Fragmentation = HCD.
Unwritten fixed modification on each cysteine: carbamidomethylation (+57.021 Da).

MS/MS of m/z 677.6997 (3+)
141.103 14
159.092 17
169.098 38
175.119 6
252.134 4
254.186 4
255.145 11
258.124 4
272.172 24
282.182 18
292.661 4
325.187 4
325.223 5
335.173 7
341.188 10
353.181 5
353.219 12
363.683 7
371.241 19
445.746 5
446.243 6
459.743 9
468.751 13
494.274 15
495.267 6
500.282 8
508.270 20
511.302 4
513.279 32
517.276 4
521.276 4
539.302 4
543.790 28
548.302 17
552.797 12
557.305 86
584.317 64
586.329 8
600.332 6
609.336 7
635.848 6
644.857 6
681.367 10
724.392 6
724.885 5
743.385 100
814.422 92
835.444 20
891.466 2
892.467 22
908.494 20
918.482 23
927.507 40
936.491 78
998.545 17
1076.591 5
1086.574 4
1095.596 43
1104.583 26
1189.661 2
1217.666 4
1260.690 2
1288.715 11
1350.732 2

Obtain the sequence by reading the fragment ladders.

A precursor at m/z 677.6997 with charge 3+ means a neutral mass of 2030.077 Da.

Reading from the C-terminal end, the y series starts at water plus a proton (19.018):
y1 175.119: +156.101 = R
y2 272.172: +97.053 = P
y3 371.241: +99.069 = V
y4 500.282: +129.041 = E
y5 557.305: +57.023 = G
y6 743.385: +186.080 = W
y7 814.422: +71.037 = A
y8 927.507: +113.085 = L/I
y9 998.545: +71.038 = A
y10 1095.596: +97.051 = P
End of the y ladder to MH+: 935.49 = a gap, left open

b series read N-terminus first; origin at a proton (1.007):
b 513.279: +512.272 = a gap, left open
b 584.317: +71.038 = A
b 681.367: +97.050 = P
b 835.444: +154.077 = a gap that may be G + P (this step gives no order)
b 936.491: +101.047 = T
b 1104.583: +168.092 = a gap that may be A + P (this step gives no order)
b 1217.666: +113.083 = L/I
b 1288.715: +71.049 = A

Partial sequence: [512.272]AP[154.077]TPALAWGEVPR. Mass does not tell L from I, so L stands for either.

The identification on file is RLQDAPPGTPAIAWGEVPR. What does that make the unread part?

The gap of 512.272 is RLQD, calculated 512.271.
The gap of 154.077 is PG, calculated 154.074.
Its calculated mass is 2030.070 Da, and the precursor gives 2030.077.

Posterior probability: 99%
Matched peaks: int(AP-28) 141.103 | W immonium 159.092 | int(AP) 169.098 | y1 175.119 | int(PPG) 252.134 | y2-17 255.145 | int(AW) 258.124 | y2 272.172 | int(PAI) 282.182 | b5^2 292.661 | b6^2 341.188 | int(PPGT) 353.181 | int(PAIA) 353.219 | y6-17^2 363.683 | y3 371.241 | b9-18^2 459.743 | b9^2 468.751 | b4-18 495.267 | y4 500.282 | b10-18^2 508.270 | b4 513.279 | b10^2 517.276 | int(PPGTPA) 521.276 | int(PAIAW) 539.302 | b11-18^2 543.790 | y10^2 548.302 | b11^2 552.797 | y5 557.305 | b5 584.317 | b12-18^2 600.332 | b12^2 609.336 | b13-18^2 635.848 | b13^2 644.857 | b6 681.367 | y14^2 724.392 | y6 743.385 | y7 814.422 | b8 835.444 | a9 908.494 | b9-18 918.482 | y8 927.507 | b9 936.491 | y9 998.545 | a11 1076.591 | b11-18 1086.574 | y10 1095.596 | b11 1104.583 | b12 1217.666 | b13 1288.715